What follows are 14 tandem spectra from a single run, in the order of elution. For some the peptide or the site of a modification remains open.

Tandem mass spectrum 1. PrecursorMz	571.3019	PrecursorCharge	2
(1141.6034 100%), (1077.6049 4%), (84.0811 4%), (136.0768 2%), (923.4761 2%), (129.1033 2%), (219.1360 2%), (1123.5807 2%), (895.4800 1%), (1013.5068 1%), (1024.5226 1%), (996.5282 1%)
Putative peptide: KM(+15.99)NEKLYTV
Estimated confidence: 0.90
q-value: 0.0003 | Observed mass: 1140.589 Da
Annotation: 84.0811 [imm K-NH3] | 136.0768 [imm Y] | 923.4761 [b7] | 219.1360 [y2] | 1013.5068 [y8] | 1024.5226 [b8]

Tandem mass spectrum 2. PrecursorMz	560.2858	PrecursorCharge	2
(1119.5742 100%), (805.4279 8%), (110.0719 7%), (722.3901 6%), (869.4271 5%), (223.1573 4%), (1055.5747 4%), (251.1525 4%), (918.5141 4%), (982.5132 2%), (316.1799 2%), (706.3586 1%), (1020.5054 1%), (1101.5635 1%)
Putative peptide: HLM(+15.99)PTRYSV
Estimated confidence: 0.90
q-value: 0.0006 | Observed mass: 1118.557 Da
Annotation: 110.0719 [imm H] | 722.3901 [y6] | 869.4271 [y7] | 223.1573 [a2] | 251.1525 [b2] | 982.5132 [y8]

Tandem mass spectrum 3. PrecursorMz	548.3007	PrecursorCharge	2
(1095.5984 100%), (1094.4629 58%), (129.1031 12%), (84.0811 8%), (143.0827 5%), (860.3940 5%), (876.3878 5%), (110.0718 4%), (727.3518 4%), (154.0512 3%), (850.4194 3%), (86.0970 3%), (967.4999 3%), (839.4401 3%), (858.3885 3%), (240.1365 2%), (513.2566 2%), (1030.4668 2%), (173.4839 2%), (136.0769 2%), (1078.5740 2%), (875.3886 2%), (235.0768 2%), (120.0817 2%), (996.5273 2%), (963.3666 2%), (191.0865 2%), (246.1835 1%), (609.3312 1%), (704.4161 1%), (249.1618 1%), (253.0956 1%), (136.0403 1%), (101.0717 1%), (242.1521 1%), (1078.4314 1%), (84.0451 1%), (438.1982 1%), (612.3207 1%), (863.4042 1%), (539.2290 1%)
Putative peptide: KQMVSFEKV
Estimated confidence: 0.90
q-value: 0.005 | Observed mass: 1094.587 Da
Annotation: 1095.5984 [prec] | 84.0811 [imm K-NH3] | 850.4194 [b7] | 967.4999 [y8] | 839.4401 [y7] | 240.1365 [b2-NH3] | 120.0817 [imm F] | 246.1835 [y2] | 609.3312 [y5] | 101.0717 [imm Q] | 84.0451 [imm E-H2O]

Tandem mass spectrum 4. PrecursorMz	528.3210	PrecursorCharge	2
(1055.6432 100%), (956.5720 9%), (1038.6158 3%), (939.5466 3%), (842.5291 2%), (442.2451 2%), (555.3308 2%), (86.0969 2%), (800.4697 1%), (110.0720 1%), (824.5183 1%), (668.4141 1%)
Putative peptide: none found
Observed mass: 1054.627 Da

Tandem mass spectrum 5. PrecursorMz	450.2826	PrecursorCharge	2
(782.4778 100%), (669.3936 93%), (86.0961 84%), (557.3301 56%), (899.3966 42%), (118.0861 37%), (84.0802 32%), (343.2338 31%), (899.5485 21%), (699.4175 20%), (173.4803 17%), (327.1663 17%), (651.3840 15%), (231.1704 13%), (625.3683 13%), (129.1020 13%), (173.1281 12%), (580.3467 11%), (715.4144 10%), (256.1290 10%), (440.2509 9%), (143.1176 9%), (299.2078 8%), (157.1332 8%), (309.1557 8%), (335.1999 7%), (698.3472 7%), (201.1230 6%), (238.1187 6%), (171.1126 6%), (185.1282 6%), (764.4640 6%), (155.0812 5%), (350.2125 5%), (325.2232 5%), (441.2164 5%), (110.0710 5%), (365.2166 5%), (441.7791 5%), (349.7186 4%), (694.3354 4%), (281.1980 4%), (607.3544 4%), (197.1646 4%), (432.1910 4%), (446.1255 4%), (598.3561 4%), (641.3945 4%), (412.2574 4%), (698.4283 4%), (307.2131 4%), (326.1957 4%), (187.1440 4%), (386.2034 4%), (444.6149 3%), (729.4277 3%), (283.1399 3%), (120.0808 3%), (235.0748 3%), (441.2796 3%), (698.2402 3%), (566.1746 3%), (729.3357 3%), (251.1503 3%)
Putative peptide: KTIPGTALV
Estimated confidence: 0.95
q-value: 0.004 | Observed mass: 898.551 Da
Annotation: 782.4778 [b8] | 669.3936 [b7] | 86.0961 [imm L/I] | 557.3301 [y6] | 118.0861 [y1] | 84.0802 [imm K-NH3] | 343.2338 [b3] | 327.1663 [int. PGTA] | 651.3840 [b7-H2O] | 231.1704 [y2] | 580.3467 [b6-H2O] | 256.1290 [int. PGT] | 440.2509 [int. PGTAL] | 157.1332 [int. AL-CO] | 335.1999 [b7^2] | 238.1187 [int. PGT-H2O] | 185.1282 [int. AL] | 764.4640 [b8-H2O] | 155.0812 [int. PG] | 325.2232 [b3-H2O] | 598.3561 [b6] | 641.3945 [a7] | 326.1957 [b7-H2O^2] | 441.2796 [prec-H2O^2]

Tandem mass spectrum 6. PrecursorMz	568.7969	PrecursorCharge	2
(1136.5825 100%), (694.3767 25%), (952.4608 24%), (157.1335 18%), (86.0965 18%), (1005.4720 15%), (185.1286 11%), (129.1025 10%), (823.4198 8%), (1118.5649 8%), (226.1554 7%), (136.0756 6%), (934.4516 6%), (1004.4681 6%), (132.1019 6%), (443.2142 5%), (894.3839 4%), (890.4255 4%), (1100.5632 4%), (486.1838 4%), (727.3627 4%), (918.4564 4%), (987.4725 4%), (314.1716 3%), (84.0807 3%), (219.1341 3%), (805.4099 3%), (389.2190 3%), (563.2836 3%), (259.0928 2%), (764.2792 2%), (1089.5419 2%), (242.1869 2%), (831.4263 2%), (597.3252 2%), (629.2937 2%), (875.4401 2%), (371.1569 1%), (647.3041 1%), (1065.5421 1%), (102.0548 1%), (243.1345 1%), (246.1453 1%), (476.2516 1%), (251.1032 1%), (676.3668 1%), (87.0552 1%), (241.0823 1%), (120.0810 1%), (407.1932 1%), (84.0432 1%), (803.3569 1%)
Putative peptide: ALEEPKYSSL
Estimated confidence: 0.99
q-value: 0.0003 | Observed mass: 1135.579 Da
Annotation: 1136.5825 [prec] | 694.3767 [y6] | 952.4608 [y8] | 157.1335 [a2] | 86.0965 [imm L/I] | 185.1286 [b2] | 823.4198 [y7] | 226.1554 [int. PK] | 136.0756 [imm Y] | 934.4516 [y8-H2O] | 132.1019 [y1] | 443.2142 [b4] | 918.4564 [b8] | 987.4725 [b9-H2O] | 314.1716 [b3] | 84.0807 [imm K-NH3] | 219.1341 [y2] | 805.4099 [y7-H2O] | 389.2190 [int. PKY] | 563.2836 [int. PKYSS] | 259.0928 [int. EE] | 831.4263 [b7] | 597.3252 [y5] | 1065.5421 [y9] | 102.0548 [imm E] | 243.1345 [int. LE] | 476.2516 [int. PKYS] | 251.1032 [int. YS] | 676.3668 [y6-H2O] | 241.0823 [int. EE-H2O] | 84.0432 [imm E-H2O]

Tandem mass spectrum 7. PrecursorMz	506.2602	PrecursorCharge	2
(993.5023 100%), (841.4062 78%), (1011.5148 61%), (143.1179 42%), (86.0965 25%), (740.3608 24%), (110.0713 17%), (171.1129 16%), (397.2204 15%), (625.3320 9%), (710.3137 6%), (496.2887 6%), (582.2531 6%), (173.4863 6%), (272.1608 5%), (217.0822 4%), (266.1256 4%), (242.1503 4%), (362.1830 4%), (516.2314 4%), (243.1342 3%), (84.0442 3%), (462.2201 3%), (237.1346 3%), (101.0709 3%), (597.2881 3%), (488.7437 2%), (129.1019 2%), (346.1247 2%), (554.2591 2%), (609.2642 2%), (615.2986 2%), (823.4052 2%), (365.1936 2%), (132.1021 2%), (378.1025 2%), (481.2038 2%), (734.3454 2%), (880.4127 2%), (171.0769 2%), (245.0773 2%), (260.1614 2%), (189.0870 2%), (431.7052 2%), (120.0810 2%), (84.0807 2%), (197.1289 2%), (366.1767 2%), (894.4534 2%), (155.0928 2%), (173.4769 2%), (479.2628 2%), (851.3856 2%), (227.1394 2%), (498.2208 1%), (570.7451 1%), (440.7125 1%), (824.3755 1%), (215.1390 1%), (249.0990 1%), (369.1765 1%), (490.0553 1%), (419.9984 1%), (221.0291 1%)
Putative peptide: GLTDEVHQL
Estimated confidence: 0.99
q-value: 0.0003 | Observed mass: 1010.506 Da
Annotation: 841.4062 [y7] | 1011.5148 [prec] | 143.1179 [a2] | 86.0965 [imm L/I] | 740.3608 [y6] | 110.0713 [imm H] | 171.1129 [b2] | 397.2204 [y3] | 625.3320 [y5] | 496.2887 [y4] | 272.1608 [b3] | 217.0822 [int. TD] | 266.1256 [int. HQ] | 242.1503 [y2-H2O] | 516.2314 [b5] | 243.1342 [y2-NH3] | 84.0442 [imm E-H2O] | 237.1346 [int. VH] | 101.0709 [imm Q] | 597.2881 [b6-H2O] | 346.1247 [int. TDE] | 615.2986 [b6] | 365.1936 [int. VHQ] | 132.1021 [y1] | 481.2038 [int. DEVH] | 734.3454 [b7-H2O] | 880.4127 [b8] | 245.0773 [int. DE] | 260.1614 [y2] | 189.0870 [int. TD-CO] | 431.7052 [b8-H2O^2] | 197.1289 [int. LT-H2O] | 366.1767 [int. EVH] | 479.2628 [y4-NH3] | 498.2208 [b5-H2O] | 440.7125 [b8^2] | 824.3755 [y7-NH3] | 215.1390 [int. LT] | 369.1765 [b4-H2O]

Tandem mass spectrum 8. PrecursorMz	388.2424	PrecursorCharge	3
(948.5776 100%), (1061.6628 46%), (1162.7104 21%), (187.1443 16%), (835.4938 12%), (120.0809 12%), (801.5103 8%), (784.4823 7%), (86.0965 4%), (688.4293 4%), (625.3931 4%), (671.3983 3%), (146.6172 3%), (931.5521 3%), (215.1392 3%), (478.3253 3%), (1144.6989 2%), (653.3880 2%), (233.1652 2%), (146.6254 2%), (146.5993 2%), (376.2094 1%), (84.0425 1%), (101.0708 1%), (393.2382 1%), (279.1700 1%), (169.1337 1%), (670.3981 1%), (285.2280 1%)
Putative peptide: ITTLIEIFIT-(-0.98)
Estimated confidence: 0.45
Not ruled out: LTTILEIFIT-(-0.98) (0.45)
The sequence fits with Ile and with Leu.
Observed mass: 1161.705 Da
Annotation for the leading candidate: 948.5776 [y8] | 1162.7104 [prec] | 187.1443 [a2] | 120.0809 [imm F] | 784.4823 [b7] | 86.0965 [imm L/I] | 671.3983 [b6] | 931.5521 [b8] | 215.1392 [b2] | 653.3880 [b6-H2O] | 101.0708 [y1-H2O]

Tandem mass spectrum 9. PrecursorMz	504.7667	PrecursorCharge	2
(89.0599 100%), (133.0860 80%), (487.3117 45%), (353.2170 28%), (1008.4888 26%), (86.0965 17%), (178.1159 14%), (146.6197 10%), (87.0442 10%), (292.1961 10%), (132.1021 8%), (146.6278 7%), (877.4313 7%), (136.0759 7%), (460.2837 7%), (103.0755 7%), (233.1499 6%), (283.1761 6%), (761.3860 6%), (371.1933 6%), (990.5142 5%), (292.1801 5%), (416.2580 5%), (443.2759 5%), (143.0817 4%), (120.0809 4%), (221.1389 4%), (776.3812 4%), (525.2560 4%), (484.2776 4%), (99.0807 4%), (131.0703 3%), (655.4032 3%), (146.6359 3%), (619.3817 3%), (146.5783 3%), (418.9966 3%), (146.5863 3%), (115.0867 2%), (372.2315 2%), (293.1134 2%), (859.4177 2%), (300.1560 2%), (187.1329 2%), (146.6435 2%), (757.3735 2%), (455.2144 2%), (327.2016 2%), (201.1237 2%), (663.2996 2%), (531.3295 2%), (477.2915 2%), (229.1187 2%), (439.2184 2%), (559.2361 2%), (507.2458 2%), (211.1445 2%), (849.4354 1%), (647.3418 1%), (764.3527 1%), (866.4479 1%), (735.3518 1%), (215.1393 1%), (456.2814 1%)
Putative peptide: AALDIYETL
Estimated confidence: 0.99
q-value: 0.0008 | Observed mass: 1007.519 Da
Annotation: 86.0965 [imm L/I] | 132.1021 [y1] | 877.4313 [b8] | 136.0759 [imm Y] | 233.1499 [y2] | 371.1933 [b4] | 143.0817 [b2] | 776.3812 [b7] | 525.2560 [y4] | 484.2776 [b5] | 115.0867 [a2] | 859.4177 [b8-H2O] | 507.2458 [y4-H2O] | 849.4354 [a8] | 647.3418 [b6] | 866.4479 [y7] | 735.3518 [y6-H2O] | 215.1393 [y2-H2O] | 456.2814 [a5]

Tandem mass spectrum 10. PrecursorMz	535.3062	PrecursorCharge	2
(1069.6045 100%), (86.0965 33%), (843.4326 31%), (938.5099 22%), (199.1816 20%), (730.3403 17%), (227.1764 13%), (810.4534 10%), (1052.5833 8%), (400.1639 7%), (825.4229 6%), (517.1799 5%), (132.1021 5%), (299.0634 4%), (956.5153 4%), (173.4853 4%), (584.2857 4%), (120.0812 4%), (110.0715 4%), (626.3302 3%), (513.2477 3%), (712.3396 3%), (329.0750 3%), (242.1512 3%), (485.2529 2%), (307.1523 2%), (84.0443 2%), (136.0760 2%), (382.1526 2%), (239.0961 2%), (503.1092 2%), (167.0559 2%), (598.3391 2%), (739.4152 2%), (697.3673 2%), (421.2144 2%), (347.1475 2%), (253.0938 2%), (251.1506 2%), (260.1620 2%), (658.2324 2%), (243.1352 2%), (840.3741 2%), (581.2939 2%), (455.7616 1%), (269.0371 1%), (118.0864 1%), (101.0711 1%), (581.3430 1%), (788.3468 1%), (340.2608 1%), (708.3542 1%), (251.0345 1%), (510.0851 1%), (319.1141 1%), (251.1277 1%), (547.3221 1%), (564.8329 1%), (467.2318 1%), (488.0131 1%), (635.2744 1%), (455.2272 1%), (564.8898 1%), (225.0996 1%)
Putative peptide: LLFDHLAQL
Estimated confidence: 0.99
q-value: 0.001 | Observed mass: 1068.598 Da
Annotation: 1069.6045 [prec] | 86.0965 [imm L/I] | 843.4326 [y7] | 938.5099 [b8] | 199.1816 [a2] | 227.1764 [b2] | 810.4534 [b7] | 400.1639 [int. FDH] | 825.4229 [y7-H2O] | 132.1021 [y1] | 956.5153 [y8] | 120.0812 [imm F] | 110.0715 [imm H] | 626.3302 [b5] | 513.2477 [int. LFDH] | 242.1512 [y2-H2O] | 84.0443 [imm Q-NH3] | 598.3391 [a5] | 739.4152 [b6] | 253.0938 [int. DH] | 251.1506 [int. HL] | 260.1620 [y2] | 243.1352 [y2-NH3] | 101.0711 [imm Q] | 581.3430 [y5] | 225.0996 [int. DH-CO]

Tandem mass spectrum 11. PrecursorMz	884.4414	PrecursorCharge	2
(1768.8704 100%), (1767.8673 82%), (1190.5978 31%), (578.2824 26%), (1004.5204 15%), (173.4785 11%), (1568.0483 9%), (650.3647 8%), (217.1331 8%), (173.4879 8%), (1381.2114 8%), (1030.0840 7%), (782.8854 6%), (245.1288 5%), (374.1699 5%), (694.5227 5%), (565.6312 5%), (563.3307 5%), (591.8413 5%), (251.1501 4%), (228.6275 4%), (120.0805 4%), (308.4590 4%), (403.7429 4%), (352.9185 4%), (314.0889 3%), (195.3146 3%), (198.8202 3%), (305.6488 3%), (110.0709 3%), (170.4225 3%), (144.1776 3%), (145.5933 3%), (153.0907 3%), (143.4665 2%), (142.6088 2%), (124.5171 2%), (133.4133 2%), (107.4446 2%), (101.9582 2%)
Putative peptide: HLAGALSPGEAWPFESV
Estimated confidence: 0.90
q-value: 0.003 | Observed mass: 1766.868 Da
Annotation: 1768.8704 [prec isotope] | 1767.8673 [prec] | 1190.5978 [b12] | 578.2824 [y5] | 1004.5204 [b11] | 650.3647 [b7] | 374.1699 [int. PFE] | 563.3307 [b6] | 251.1501 [b2] | 120.0805 [imm F] | 110.0709 [imm H]

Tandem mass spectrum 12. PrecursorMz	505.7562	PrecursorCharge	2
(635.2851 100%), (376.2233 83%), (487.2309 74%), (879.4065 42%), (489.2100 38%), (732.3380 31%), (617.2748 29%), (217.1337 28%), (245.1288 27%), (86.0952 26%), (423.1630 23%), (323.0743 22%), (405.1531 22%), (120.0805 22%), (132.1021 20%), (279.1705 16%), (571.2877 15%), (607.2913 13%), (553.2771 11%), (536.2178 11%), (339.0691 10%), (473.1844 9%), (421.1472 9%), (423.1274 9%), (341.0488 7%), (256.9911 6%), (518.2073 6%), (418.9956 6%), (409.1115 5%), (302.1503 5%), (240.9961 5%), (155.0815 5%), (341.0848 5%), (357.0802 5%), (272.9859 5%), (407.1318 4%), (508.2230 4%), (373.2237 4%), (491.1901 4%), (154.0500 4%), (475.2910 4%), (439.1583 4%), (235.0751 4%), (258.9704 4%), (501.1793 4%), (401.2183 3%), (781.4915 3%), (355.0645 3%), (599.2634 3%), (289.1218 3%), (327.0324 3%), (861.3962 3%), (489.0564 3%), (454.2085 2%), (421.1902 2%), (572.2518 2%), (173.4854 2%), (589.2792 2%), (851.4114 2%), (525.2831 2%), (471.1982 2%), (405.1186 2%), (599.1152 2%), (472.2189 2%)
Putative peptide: SM(+15.99)GPFVPFI
Estimated confidence: 0.99
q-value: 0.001 | Observed mass: 1009.498 Da
Annotation: 635.2851 [b6] | 376.2233 [y3] | 879.4065 [b8] | 732.3380 [b7] | 617.2748 [b6-H2O] | 217.1337 [int. PF-CO] | 245.1288 [int. PF] | 86.0952 [imm L/I] | 120.0805 [imm F] | 132.1021 [y1] | 279.1705 [y2] | 571.2877 [b6-CH4SO] | 607.2913 [a6] | 536.2178 [b5] | 518.2073 [b5-H2O] | 302.1503 [int. GPF] | 155.0815 [int. GP] | 508.2230 [a5] | 475.2910 [y4] | 235.0751 [b2] | 401.2183 [int. GPFV] | 861.3962 [b8-H2O] | 851.4114 [a8] | 472.2189 [b5-CH4SO]

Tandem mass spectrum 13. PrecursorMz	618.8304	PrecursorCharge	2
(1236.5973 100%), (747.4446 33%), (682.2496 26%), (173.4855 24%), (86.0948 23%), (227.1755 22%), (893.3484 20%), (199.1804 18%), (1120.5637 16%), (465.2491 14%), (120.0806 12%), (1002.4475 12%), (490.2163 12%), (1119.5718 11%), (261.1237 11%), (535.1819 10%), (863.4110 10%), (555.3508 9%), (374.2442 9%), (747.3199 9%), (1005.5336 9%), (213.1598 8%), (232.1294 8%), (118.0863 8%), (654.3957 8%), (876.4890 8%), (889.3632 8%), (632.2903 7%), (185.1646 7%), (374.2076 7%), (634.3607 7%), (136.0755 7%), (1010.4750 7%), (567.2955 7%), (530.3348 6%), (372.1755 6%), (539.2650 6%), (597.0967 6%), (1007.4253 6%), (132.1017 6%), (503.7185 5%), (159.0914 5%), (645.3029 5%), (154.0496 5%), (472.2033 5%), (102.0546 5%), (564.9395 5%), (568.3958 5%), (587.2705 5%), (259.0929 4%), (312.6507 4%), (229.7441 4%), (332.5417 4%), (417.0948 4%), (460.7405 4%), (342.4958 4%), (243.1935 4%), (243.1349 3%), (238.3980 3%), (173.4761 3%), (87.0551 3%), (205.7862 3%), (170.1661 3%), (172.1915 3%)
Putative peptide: ILFPYIEENV
Estimated confidence: 0.99
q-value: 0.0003 | Observed mass: 1235.646 Da
Annotation: 747.4446 [b6] | 86.0948 [imm L/I] | 227.1755 [b2] | 199.1804 [a2] | 120.0806 [imm F] | 490.2163 [y4] | 1119.5718 [b9] | 863.4110 [y7] | 374.2442 [b3] | 1005.5336 [b8] | 232.1294 [y2] | 118.0863 [y1] | 876.4890 [b7] | 632.2903 [int. PYIEE] | 374.2076 [int. PYI] | 634.3607 [b5] | 136.0755 [imm Y] | 1010.4750 [y8] | 372.1755 [int. IEE] | 472.2033 [y4-H2O] | 102.0546 [imm E] | 87.0551 [imm N]

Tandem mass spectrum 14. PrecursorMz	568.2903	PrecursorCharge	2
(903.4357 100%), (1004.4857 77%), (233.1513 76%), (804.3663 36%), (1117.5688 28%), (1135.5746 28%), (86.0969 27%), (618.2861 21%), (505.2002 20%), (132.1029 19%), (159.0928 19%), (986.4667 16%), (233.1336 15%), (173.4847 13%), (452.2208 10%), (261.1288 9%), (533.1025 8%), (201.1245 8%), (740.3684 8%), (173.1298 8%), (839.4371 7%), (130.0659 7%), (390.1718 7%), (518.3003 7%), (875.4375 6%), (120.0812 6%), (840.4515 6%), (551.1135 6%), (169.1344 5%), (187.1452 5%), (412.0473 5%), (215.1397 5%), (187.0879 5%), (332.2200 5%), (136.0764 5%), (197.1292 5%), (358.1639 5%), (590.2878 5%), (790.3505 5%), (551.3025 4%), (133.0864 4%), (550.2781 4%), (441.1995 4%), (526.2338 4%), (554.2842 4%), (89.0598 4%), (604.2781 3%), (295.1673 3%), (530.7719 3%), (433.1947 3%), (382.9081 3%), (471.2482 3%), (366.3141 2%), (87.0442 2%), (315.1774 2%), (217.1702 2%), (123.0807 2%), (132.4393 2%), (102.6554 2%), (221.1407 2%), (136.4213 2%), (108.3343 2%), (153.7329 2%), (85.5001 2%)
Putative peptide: M(+15.99)LEDIWVTL
Estimated confidence: 0.99
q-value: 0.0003 | Observed mass: 1134.566 Da
Annotation: 903.4357 [b7] | 1004.4857 [b8] | 233.1513 [y2] | 804.3663 [b6] | 1135.5746 [prec] | 86.0969 [imm L/I] | 618.2861 [b5] | 505.2002 [b4] | 132.1029 [y1] | 159.0928 [imm W] | 986.4667 [b8-H2O] | 233.1336 [a2] | 261.1288 [b2] | 201.1245 [int. VT] | 740.3684 [b6-CH4SO] | 173.1298 [int. VT-CO] | 839.4371 [b7-CH4SO] | 390.1718 [b3] | 518.3003 [y4] | 875.4375 [a7] | 215.1397 [y2-H2O] | 332.2200 [y3] | 197.1292 [b2-CH4SO] | 358.1639 [int. LED] | 590.2878 [a5] | 441.1995 [b4-CH4SO] | 554.2842 [b5-CH4SO] | 471.2482 [int. LEDI]

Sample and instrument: The sample derives from Homo sapiens. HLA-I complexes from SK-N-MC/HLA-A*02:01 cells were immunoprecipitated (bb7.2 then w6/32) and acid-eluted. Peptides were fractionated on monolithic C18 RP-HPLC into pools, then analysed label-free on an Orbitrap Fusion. Experimental condition: run type: fraction series; strain: SK-N-MC expressing HLA-A*02:01; material: cells; health: Ewing sarcoma; treatment: untreated; extract: HLA class I peptides (bb7.2 immunoprecipitation); fraction: 7. No protease step here; the peptides were measured undigested. The mass spectrometer was Orbitrap Fusion.